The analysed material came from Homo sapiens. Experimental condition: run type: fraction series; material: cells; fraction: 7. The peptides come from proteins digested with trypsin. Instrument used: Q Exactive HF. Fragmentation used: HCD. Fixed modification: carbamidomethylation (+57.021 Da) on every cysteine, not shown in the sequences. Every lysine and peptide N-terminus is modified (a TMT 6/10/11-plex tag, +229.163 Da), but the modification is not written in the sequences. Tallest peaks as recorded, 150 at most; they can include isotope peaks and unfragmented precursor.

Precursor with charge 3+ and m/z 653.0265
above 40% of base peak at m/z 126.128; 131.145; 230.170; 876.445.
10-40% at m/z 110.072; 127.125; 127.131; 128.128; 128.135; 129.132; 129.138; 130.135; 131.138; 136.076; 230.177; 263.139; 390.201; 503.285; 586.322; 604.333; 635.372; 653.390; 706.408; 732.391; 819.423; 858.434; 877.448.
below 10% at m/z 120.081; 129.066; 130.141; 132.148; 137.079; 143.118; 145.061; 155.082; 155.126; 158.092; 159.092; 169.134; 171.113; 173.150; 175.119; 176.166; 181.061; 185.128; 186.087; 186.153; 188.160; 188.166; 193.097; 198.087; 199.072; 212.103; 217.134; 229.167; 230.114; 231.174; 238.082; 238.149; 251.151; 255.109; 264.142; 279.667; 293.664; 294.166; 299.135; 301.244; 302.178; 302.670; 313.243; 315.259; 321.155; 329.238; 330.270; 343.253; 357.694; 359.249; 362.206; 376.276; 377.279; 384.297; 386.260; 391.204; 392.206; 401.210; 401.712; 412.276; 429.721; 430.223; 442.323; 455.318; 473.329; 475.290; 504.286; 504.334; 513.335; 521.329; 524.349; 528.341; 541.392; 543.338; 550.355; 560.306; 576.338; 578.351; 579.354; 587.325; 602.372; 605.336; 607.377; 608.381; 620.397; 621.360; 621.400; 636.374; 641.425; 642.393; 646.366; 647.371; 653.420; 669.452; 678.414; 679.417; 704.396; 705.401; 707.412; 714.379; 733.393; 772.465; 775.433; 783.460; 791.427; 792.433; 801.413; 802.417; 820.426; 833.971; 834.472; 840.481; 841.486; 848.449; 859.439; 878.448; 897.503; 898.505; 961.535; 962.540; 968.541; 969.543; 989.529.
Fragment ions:
120.08 F immonium
126.13 reporter ion
127.13 reporter ion
127.13 reporter ion
128.13 reporter ion
128.14 reporter ion
129.07 int. AG
129.13 reporter ion
129.14 reporter ion
130.14 reporter ion
130.14 reporter ion
131.14 reporter ion
131.15 reporter ion
132.15 reporter ion+i
136.08 Y immonium
137.08 Y immonium+i
143.12 int. GI-28
145.06 int. SG
171.11 int. GI
185.13 int. IA
186.09 int. AGG
212.10 int. TQ-18
230.11 int. TQ
230.17 tag ion
231.17 tag ion+i
263.14 y2
264.14 y2+i
362.21 a1
390.20 b1
391.20 b1+i
455.32 int. KP
475.29 a2
503.29 b2
504.29 b2+i
521.33 int. YK
576.34 a3
578.35 int. GYK
579.35 int. GYK+i
586.32 b3-18
587.33 b3-18+i
604.33 b3
605.34 b3+i
620.40 y3
621.40 y3+i
635.37 int. GGYK
636.37 int. GGYK+i
704.40 a4
705.40 a4+i
714.38 b4-18
732.39 b4
733.39 b4+i
775.43 y13-18^2
783.46 y4
791.43 a5
792.43 a5+i
801.41 b5-18
802.42 b5-18+i
819.42 b5
820.43 b5+i
840.48 y5
841.49 y5+i
848.45 a6
858.43 b6-18
859.44 b6-18+i
876.45 b6
877.45 b6+i
878.45 b6+2i
897.50 y6
898.51 y6+i
961.54 a7
962.54 a7+i
968.54 y7
969.54 y7+i
989.53 b7
Leading candidate: CLTQSGIAGGYKPF (confidence 0.99)
Mods: only the fixed ones; Elemental formula: C83[13C]8H143N19[15N]2O24S; Calculated mass: 1956.0545 Da; Explained intensity: 75%; Cleavages seen: 12 of 13; From protein: Sorcin (SRI, P30626); Protein positions: 57-70; Precursor neutral mass: 1956.058 Da; Specificity: one end was not made by the enzyme